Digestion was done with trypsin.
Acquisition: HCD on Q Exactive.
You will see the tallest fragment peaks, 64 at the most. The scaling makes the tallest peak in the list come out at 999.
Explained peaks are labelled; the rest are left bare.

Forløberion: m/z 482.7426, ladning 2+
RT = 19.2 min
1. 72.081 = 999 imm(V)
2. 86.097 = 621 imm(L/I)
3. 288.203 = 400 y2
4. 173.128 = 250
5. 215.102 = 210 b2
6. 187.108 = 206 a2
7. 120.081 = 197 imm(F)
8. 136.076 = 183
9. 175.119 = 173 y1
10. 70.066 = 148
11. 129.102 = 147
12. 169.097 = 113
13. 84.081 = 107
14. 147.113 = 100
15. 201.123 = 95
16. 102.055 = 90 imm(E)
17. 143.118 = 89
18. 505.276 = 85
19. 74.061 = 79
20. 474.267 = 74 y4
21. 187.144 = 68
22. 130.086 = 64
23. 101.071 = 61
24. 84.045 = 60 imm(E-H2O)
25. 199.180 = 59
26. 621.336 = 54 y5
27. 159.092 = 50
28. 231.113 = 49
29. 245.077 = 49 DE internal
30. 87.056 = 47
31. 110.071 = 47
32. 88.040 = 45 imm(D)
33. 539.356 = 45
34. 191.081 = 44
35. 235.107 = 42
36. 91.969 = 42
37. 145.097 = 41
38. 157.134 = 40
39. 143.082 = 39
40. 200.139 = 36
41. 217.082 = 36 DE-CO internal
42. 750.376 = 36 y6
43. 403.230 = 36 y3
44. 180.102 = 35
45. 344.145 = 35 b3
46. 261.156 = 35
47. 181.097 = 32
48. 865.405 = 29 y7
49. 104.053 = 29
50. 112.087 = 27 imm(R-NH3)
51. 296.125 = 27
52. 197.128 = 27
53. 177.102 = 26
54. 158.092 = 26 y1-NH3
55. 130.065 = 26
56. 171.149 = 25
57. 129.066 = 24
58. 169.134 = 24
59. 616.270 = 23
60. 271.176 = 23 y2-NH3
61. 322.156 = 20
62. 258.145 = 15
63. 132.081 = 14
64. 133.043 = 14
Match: VDEFADIR (confident)
Theoretical neutral mass: 963.4662 Da | Bond coverage: 7 of 7 | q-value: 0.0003 | Residues the ladder does not order: none